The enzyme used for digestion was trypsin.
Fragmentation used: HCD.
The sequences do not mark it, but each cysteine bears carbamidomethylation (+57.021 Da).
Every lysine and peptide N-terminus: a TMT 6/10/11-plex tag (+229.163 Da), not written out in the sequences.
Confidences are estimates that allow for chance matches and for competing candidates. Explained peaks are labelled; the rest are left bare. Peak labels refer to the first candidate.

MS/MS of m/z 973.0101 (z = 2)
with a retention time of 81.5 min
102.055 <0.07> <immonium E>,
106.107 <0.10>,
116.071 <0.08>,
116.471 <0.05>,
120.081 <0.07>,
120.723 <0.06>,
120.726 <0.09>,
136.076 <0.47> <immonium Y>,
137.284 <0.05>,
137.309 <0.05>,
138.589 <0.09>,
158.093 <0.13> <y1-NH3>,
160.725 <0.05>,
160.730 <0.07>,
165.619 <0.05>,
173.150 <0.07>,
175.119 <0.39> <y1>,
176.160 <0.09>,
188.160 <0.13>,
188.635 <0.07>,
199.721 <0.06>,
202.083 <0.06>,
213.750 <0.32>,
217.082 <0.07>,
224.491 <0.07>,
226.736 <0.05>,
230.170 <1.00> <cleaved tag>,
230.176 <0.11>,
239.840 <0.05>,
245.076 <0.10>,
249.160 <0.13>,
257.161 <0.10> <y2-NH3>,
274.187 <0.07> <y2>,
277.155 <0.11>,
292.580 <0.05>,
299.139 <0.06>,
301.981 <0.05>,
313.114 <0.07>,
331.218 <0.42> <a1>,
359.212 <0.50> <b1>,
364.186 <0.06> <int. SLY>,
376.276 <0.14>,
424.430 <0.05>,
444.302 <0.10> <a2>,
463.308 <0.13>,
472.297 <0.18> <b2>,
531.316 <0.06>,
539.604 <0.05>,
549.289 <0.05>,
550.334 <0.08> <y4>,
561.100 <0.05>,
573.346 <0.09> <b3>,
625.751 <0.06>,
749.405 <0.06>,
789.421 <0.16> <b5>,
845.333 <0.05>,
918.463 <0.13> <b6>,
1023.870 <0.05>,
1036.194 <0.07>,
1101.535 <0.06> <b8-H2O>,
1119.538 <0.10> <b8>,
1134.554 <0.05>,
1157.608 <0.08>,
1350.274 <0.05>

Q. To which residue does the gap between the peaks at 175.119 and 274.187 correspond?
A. Observed difference: 99.068. Matching residue: valine (V). Residue mass: 99.068.

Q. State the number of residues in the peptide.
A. Residue count: 14.

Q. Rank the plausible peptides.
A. EITTDENSLYYIVR
Reliability: 99%
Next best: none

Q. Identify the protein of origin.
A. LD34181p (SA1, Q9VM62), residues 109 to 122.